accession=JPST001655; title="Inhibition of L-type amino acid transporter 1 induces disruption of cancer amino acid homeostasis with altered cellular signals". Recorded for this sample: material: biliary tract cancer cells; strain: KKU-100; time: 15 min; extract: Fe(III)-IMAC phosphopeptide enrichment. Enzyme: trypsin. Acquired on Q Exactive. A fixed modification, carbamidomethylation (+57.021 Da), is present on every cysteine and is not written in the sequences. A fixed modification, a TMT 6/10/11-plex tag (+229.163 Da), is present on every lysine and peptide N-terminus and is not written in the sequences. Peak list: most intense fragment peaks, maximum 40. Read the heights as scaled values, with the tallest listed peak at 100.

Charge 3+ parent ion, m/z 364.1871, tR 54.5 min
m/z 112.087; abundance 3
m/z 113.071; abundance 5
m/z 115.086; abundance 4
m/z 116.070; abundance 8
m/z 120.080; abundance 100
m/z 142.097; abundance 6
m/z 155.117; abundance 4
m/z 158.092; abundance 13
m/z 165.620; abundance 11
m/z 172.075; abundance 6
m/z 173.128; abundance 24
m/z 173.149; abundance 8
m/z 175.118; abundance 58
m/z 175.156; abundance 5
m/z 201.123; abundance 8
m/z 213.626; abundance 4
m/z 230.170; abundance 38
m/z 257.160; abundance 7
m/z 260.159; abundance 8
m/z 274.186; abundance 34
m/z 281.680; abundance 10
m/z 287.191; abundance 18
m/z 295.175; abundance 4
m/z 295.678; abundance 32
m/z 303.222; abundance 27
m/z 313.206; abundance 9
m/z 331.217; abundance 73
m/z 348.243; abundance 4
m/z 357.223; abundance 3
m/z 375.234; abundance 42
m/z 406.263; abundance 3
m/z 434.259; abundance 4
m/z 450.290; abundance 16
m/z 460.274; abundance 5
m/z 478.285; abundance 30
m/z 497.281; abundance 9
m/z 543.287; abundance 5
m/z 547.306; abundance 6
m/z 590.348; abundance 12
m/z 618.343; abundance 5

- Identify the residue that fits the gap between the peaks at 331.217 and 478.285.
  Difference 147.068, in line with phenylalanine (F) (residue mass 147.068).

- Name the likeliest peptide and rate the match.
  TFS(ph)ATVR 0.98

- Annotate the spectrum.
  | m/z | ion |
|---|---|
| 112.087 | imm. R-NH3 |
| 120.080 | imm. F |
| 158.092 | y1-NH3 |
| 173.128 | int. TV-CO |
| 175.118 | y1 |
| 201.123 | int. TV |
| 230.170 | intact tag |
| 257.160 | y2-NH3 |
| 274.186 | y2 |
| 303.222 | a1 |
| 331.217 | b1 |
| 357.223 | y3-H2O |
| 375.234 | y3 |
| 450.290 | a2 |
| 460.274 | b2-H2O |
| 478.285 | b2 |
| 547.306 | b3-H3PO4 |
| 618.343 | b4-H3PO4 |

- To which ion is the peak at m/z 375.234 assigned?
  The peak at m/z 375.234 is the ion y3, which here means the last 3 residues (TVR), charge 1+.

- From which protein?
  Calcium-regulated heat-stable protein 1 (CARHSP1, Q9Y2V2), residues 50 to 56.

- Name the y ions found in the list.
  y1, y2 and y3.

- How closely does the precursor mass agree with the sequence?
  The expected m/z is 364.1880, making the error -2.6 ppm.